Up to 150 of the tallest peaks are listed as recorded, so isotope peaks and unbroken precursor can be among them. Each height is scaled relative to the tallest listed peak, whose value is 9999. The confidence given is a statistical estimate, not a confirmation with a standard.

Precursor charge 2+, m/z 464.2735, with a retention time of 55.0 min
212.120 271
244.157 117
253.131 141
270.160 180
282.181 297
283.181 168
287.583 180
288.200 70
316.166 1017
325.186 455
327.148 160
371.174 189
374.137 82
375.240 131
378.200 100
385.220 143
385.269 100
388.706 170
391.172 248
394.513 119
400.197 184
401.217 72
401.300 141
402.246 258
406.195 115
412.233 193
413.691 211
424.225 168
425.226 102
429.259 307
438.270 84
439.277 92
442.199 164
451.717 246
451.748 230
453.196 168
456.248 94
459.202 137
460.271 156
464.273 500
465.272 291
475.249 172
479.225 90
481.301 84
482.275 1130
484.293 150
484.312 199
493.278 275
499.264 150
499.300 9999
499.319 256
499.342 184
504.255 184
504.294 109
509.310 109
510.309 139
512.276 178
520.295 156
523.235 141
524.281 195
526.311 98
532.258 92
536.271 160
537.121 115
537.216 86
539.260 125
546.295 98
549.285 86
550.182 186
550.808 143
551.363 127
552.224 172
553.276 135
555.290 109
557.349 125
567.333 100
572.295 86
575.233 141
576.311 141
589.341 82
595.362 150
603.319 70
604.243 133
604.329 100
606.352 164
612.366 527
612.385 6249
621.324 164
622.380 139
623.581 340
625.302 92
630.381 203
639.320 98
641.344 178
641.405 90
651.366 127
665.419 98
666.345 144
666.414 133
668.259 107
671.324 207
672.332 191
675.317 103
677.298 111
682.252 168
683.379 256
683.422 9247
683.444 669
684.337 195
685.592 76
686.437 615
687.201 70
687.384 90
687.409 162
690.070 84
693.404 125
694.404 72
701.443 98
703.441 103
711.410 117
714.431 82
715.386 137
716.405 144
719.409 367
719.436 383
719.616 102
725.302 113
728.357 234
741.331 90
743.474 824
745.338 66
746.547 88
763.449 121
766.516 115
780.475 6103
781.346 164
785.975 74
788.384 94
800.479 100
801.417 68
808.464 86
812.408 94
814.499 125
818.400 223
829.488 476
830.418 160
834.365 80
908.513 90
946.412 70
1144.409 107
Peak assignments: 282.181 is internal-PAL, 316.166 is b3, 325.186 is internal-LPN, 385.220 is y3-NH3, 402.246 is y3, 438.270 is internal-LPNL, 464.273 is prec++, 482.275 is y4-NH3, 493.278 is internal-PALPN, 499.300 is y4, 595.362 is y5-NH3, 612.385 is y5, 683.422 is y6, 763.449 is y7-NH3, 780.475 is y7
Best hit: FPALPNLR
Certainty: 0.95
Error: -1.4 ppm
Explained intensity: 63%
Cleavages seen: 5 of 7
Observed mass: 926.532 Da

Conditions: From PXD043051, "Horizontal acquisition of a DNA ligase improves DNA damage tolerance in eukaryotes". Species: Adineta vaga. Sample conditions: material: whole animal soluble protein extract. Proteolysis was carried out with trypsin. The mass spectrometer used for acquisition was timsTOF Pro.